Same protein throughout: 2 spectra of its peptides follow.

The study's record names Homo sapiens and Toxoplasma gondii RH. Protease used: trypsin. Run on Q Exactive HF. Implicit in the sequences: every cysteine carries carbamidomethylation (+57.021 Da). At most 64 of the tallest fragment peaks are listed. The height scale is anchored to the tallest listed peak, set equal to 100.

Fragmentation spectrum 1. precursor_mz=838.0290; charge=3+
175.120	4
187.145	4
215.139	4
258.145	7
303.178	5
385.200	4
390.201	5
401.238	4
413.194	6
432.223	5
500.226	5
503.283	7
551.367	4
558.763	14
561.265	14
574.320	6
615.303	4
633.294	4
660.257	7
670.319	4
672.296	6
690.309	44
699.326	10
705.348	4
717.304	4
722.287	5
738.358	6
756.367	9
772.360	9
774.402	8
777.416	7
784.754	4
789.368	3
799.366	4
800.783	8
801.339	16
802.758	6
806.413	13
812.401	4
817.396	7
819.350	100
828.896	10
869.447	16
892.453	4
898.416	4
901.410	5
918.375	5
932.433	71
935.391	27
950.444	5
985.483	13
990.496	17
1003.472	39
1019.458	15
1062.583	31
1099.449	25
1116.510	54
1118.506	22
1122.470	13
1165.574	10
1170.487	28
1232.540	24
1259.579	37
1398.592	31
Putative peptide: TLFSQQDDESENDALEEEEQR
How sure: almost certain, 99%
Peaks accounted for:
y1: 175.120
y2: 303.178
y3: 432.223
y4: 561.265
y5: 690.309
y6: 819.350
y7: 932.433
y8: 1003.472
y9: 1118.506
y10: 1232.540
b2: 215.139
y5-H2O: 672.296
y6-H2O: 801.339
b8-NH3: 918.375
a2: 187.145

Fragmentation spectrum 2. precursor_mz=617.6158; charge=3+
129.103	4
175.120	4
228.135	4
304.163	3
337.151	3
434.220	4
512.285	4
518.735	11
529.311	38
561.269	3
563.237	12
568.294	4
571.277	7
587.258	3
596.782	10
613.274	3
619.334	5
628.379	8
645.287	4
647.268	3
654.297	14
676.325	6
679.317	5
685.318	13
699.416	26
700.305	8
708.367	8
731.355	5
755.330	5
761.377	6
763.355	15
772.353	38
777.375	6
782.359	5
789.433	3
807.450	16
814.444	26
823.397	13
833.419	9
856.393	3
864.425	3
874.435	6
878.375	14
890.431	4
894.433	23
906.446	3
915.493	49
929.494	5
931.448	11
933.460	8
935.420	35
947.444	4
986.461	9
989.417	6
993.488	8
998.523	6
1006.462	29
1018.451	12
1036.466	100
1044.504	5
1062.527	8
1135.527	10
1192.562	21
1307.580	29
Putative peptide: LNCGVDGVTYSNHCVR
How sure: almost certain, 99%
Peaks accounted for:
y1: 175.120
y3: 434.220
y4: 571.277
y5: 685.318
y6: 772.353
y7: 935.420
y8: 1036.466
y8++: 518.735
y9: 1135.527
y10: 1192.562
y10++: 596.782
y11: 1307.580
y11++: 654.297
b2: 228.135
y6-NH3: 755.330
y8-H2O: 1018.451
y11-H2O++: 645.287
b13-H2O++: 700.305

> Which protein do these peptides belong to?
Protease inhibitor PI2 (BN1205_039940, A0A0F7UUF1, Toxoplasma gondii).

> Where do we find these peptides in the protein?
LNCGVDGVTYSNHCVR (122-137), TLFSQQDDESENDALEEEEQR (157-177).

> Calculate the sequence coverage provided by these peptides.
They account for 37 of the protein's 318 residues (12%).